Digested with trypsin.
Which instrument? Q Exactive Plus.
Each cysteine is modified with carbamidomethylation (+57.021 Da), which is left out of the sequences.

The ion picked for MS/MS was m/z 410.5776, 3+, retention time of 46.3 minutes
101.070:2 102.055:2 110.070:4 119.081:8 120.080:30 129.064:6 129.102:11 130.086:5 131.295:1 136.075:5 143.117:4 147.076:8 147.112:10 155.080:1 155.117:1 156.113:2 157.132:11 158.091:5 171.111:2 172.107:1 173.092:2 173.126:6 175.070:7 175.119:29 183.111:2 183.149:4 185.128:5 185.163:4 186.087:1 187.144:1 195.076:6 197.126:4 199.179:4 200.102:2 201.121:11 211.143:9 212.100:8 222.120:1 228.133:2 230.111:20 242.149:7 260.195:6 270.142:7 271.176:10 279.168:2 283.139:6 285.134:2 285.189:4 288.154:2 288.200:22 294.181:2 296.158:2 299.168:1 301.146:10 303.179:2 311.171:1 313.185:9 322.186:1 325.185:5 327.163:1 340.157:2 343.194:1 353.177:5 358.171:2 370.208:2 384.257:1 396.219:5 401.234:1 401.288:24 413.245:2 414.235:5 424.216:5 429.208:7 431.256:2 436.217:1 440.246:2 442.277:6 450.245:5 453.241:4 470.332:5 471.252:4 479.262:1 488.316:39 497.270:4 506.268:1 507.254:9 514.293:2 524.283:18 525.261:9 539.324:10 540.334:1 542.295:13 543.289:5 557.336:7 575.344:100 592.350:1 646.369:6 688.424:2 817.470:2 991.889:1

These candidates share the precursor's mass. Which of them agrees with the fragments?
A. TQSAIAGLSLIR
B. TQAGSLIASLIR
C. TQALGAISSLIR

It's C: TQALGAISSLIR.

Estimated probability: 0.99
Ion assignments:
575.34  y5
488.32  y4
175.12  y1
401.29  y3
288.20  y2
230.11  b2
524.28  b6-H2O
542.30  b6
157.13  int AL-CO
201.12  int IS
271.18  y2-NH3
301.15  b3
525.26  b6-NH3
313.19  int QAL
212.10  b2-H2O
147.08  int SS-CO
557.34  y5-H2O
175.07  int SS
242.15  int ALG
270.14  int ISS-H2O
173.13  int IS-CO
283.14  b3-H2O
129.06  int GA
185.13  int AL
396.22  b4-H2O
414.24  b4
158.09  y1-NH3
471.25  b5
453.24  b5-H2O
143.12  int LG-CO
183.11  int IS-H2O
514.29  a6
688.42  y6
288.15  int ISS
101.07  immonium Q
200.10  int QA
171.11  int LG
370.21  int QALG
279.17  y5-H2O++
384.26  y3-NH3
401.23  int ISSL
172.11  int QA-CO